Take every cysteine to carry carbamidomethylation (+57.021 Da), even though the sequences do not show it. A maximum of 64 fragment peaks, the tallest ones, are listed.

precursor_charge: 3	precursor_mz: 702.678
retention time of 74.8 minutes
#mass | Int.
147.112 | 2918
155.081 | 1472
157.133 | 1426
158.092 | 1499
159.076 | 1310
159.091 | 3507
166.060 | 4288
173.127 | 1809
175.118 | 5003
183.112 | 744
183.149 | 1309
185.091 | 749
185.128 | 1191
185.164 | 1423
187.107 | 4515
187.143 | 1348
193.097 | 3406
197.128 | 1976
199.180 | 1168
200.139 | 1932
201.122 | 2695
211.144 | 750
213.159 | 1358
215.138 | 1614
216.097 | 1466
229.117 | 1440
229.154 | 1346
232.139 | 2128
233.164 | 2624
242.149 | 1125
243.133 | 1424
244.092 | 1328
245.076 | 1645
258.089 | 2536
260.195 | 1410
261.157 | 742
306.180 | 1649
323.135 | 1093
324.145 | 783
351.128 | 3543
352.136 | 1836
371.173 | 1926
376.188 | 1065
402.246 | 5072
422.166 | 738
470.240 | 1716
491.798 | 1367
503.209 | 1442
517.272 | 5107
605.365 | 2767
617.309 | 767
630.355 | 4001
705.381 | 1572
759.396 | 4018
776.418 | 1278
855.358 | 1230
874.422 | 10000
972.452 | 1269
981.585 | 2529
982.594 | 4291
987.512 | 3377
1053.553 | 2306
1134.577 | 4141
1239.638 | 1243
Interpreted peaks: 175.12 is y1, 232.14 is y2, 402.25 is y4, 517.27 is y5, 630.36 is y6, 759.40 is y7, 874.42 is y8, 987.51 is y9, 1134.58 is y10, 159.08 is b2, 503.21 is b5, 972.45 is b9, 158.09 is y1-17, 855.36 is b8-18, 371.17 is internal PCI, 376.19 is internal FID, 470.24 is internal PCIV, 617.31 is internal PCIVF
Assignment: ASENTPCIVFIDEIDAVGR (confident)
PTMs: only the fixed ones
Elemental formula: C90H144N24O32S
Calculated mass: 2105.0099 Da
Source protein: ATP-dependent zinc metalloprotease FtsH (ftsH, A0A6B9XNC3)
Position in protein: 268-286
Taxon: Phaeodactylum tricornutum
Order not shown by the fragments: A1-S2, E3-T5, P6-V9, A16-V17

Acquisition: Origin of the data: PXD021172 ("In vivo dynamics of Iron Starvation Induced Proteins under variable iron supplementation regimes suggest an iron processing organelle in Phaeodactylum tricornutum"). The sample was sourced from Phaeodactylum tricornutum. Experimental condition: material: cells. The protein sample was treated with trypsin for digestion. Data were collected on Q Exactive Plus.